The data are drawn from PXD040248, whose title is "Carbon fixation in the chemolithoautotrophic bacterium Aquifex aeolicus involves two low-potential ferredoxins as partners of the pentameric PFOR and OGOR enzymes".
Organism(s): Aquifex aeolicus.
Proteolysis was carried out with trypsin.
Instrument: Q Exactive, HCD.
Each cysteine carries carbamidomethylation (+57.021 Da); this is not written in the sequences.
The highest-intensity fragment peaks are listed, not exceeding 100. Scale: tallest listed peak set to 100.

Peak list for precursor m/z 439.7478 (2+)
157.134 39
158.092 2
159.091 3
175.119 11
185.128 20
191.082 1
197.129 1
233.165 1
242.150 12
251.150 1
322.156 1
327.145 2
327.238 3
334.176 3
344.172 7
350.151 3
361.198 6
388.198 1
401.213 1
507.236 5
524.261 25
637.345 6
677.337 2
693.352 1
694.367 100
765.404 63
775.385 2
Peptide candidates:
* LAGLYWR (firm, 99%)
Elemental formula: C43H63N11O9; Calculated mass: 877.4810 Da; Matched intensity: 95%; Backbone bonds with an ion: 6 of 6; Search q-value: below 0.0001; From protein: DUF2795 domain-containing protein (aq_600, O66859); Position in protein: 114-120
Assigned peaks: y1 +R (175.119); y2 +W (361.198); y3 +Y (524.261); y4 +L (637.345); y5 +G (694.367); y6 +A (765.404); b2 +LA (185.128); b3 +G (242.150); y1-17 (158.092); y2-17 (344.172); y3-17 (507.236); y5-17 (677.337); a2 (157.134); internal YW-28 (322.156); internal GLY (334.176); internal YW (350.151); W immonium (159.091)